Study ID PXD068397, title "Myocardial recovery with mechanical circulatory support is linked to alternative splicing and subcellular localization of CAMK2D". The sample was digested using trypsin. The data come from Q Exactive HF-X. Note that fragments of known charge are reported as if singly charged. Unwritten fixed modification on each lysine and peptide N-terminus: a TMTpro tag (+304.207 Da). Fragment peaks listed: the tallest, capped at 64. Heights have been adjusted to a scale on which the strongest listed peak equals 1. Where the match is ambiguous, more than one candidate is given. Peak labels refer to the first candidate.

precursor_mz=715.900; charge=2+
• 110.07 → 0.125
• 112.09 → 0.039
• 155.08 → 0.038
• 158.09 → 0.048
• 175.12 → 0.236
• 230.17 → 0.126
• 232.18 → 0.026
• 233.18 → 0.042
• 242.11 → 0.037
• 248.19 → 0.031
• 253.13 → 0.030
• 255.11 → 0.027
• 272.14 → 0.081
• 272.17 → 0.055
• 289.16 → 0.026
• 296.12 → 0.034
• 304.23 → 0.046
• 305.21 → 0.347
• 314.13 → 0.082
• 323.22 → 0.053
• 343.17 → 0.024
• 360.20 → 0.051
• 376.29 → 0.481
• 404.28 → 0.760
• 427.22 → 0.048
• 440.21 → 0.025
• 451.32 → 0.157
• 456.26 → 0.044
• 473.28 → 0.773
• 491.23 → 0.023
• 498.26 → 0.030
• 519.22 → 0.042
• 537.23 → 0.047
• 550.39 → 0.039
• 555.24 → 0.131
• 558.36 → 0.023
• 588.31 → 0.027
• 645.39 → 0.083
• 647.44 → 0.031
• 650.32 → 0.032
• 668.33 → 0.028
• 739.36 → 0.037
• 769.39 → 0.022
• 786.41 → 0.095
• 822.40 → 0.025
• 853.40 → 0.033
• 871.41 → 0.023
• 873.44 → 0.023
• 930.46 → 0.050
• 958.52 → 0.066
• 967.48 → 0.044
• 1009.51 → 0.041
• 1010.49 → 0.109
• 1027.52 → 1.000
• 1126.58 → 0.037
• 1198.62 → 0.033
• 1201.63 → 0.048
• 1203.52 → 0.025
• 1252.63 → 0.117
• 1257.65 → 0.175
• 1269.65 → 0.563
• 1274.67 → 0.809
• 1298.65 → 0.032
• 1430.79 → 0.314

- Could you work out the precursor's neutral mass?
  Taking the proton mass 1.00728 off the m/z and then multiplying by 2 gives 1429.785 Da.

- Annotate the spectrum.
  m/z 175.12: y1
m/z 289.16: y2
m/z 360.20: y3
m/z 473.28: y4
m/z 588.31: y5
m/z 786.41: y7
m/z 873.44: y8
m/z 930.46: y9
m/z 1027.52: y10
m/z 404.28: b1
m/z 558.36: b3
m/z 645.39: b4
m/z 958.52: b7
m/z 158.09: y1-NH3
m/z 272.14: y2-NH3
m/z 343.17: y3-NH3
m/z 456.26: y4-NH3
m/z 769.39: y7-NH3
m/z 1009.51: y10-H2O
m/z 1010.49: y10-NH3
m/z 376.29: a1
m/z 1430.79: p
m/z 155.08: int PG
m/z 242.11: int PGS
m/z 296.12: int PTN(deam)-H2O
m/z 314.13: int PTN(deam)
m/z 427.22: int PTN(deam)L
m/z 440.21: int PGSPT
m/z 498.26: int PTN(deam)LA
m/z 555.24: int PGSPTN(deam)
m/z 112.09: imm. R-NH3
m/z 305.21: cleaved tag

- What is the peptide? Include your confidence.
  VPGSPTN(deam)LANR (very high, 99%)

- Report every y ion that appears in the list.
  y1, y2, y3, y4, y5, y7, y8, y9 and y10.

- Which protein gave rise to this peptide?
  Basement membrane-specific heparan sulfate proteoglycan core protein (HSPG2, P98160), residues 3709 to 3719.

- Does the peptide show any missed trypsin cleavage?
  No missed sites.

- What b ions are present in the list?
  b1, b3, b4 and b7.